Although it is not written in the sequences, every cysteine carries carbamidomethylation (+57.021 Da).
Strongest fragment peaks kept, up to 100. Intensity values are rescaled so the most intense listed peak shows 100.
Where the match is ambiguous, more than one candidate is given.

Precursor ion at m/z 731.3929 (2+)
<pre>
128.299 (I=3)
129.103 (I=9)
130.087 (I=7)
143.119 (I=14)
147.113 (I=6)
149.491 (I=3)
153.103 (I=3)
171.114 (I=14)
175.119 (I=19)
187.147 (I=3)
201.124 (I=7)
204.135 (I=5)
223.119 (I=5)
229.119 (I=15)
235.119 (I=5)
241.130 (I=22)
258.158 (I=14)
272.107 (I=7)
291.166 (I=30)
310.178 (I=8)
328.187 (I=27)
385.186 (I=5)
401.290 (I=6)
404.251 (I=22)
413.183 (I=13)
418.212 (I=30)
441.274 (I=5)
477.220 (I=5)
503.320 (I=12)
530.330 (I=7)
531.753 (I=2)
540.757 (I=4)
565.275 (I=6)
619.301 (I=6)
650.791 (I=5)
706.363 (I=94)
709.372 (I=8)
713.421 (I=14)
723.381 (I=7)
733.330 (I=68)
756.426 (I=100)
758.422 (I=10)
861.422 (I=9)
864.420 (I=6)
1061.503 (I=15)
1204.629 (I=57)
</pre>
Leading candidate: TRPHVDPEEIIR (fairly high, 90%)
Modifications: none
Formula: C63H104N20O20
Monoisotopic mass: 1460.7736 Da
Mass error: -1.6 ppm
Matched intensity: 46%
Bond coverage: 5 of 11
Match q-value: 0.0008
Protein: Glycerol-1-phosphatase (RHR2, Q5A7M9)
Residues: 40-51
Organism: Candida albicans
Residues the ladder does not order: T1-R2, P3-D6, P7-E8
What each peak is: 175.119 y1+ | 401.290 y3+ | 530.330 y4+ | 756.426 y6+ | 1204.629 y10+ | 258.158 b2+ | 706.363 b6+ | 1061.503 b9+ | 241.130 b2-NH3+ | 235.119 PH internal

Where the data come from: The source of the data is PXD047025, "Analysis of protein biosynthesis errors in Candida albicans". Origin (species): Candida albicans. The study develops mass spectrometry and bioinformatics pipelines to detect low-level amino acid misincorporation across the Candida albicans proteome. It compares a wild-type strain with an engineered strain that misincorporates leucine at high levels at CUG codons. Each lysate was split into 8 gel fractions, and the fractions were reinjected using exclusion lists. Sample conditions: strain: T0; genotype: wild type; material: cells; medium: YPD; time: exponential phase (OD 1.0-1.5). The enzyme used for digestion was trypsin. Instrument | Q Exactive.